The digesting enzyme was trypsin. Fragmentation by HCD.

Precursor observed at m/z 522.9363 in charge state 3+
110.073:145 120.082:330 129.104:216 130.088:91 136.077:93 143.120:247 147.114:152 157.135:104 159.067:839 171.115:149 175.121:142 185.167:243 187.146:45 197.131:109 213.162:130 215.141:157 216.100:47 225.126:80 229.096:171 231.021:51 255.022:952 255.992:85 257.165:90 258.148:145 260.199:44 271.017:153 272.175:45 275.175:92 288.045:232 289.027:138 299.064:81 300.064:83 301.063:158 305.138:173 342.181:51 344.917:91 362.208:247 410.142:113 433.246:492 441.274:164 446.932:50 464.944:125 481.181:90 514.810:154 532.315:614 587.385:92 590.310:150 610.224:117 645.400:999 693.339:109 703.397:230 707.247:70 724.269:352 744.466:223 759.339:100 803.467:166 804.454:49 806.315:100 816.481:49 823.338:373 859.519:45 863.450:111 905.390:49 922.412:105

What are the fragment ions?
- y1 +K, 147.11
- y2 +Q, 275.18
- y3 +S, 362.21
- y4 +A, 433.25
- y5 +V, 532.32
- y6 +I, 645.40
- y7 +V, 744.47
- b3 +FDM[Oxidation], 410.14
- b4 +A, 481.18
- b5 +E, 610.22
- b6 +N, 724.27
- b7 +V, 823.34
- b8 +V, 922.41
- y1-18, 129.10
- y1-17, 130.09
- y2-18, 257.17
- y2-17, 258.15
- b6-17, 707.25
- b7-64, 759.34
- b7-17, 806.32
- internal-VA-28, 143.12
- internal-VA, 171.12
- internal-VI-28, 185.17
- internal-VI, 213.16
- internal-SQ, 216.10
- Imm-F, 120.08

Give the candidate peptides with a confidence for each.
FDM[Oxidation]AENVVIVASQK
Certainty: 99%
Close rivals: none

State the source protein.
E3 ubiquitin-protein ligase HUWE1 (HUWE1, Q7Z6Z7), residues 3684 to 3697.

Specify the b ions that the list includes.
b3, b4, b5, b6, b7 and b8.